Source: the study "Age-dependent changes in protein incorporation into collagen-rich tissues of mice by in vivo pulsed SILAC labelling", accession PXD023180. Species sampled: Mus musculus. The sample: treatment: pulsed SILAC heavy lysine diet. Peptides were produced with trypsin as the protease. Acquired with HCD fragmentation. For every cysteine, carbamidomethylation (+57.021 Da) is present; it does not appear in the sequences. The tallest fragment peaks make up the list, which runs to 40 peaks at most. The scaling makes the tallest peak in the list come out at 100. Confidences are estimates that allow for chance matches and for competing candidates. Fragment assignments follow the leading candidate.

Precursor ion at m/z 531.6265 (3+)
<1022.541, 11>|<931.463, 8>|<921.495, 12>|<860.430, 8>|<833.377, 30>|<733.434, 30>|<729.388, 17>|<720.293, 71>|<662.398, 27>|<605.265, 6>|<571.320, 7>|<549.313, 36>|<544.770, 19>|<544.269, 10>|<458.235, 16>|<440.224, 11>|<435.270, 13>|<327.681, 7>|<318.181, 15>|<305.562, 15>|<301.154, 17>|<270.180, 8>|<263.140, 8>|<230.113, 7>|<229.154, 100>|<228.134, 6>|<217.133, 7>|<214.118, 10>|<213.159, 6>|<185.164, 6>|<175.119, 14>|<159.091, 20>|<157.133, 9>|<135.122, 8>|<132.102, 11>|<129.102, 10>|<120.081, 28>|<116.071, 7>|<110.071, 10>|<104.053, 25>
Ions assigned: 175.119 y1 +R, 435.270 y3 +FI, 549.313 y4 +N, 662.398 y5 +L, 733.434 y6 +A, 921.495 y8 +GM, 1022.541 y9 +T, 458.235 b5, 571.320 b6 +L, 729.388 b8 +TG, 860.430 b9 +M, 931.463 b10 +A, 440.224 b5-18, 327.681 b7-18^2, 104.053 imm(M), 120.081 imm(F)
Match: KGGNTLTGMALNFIR - 99%
Elemental formula: C69H117N21O20S
Monoisotopic mass: 1591.8504 Da
Precursor mass error: +4.5 ppm
Matched intensity: 40%
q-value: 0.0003
Species: Mus musculus
Neutral mass: 1591.858 Da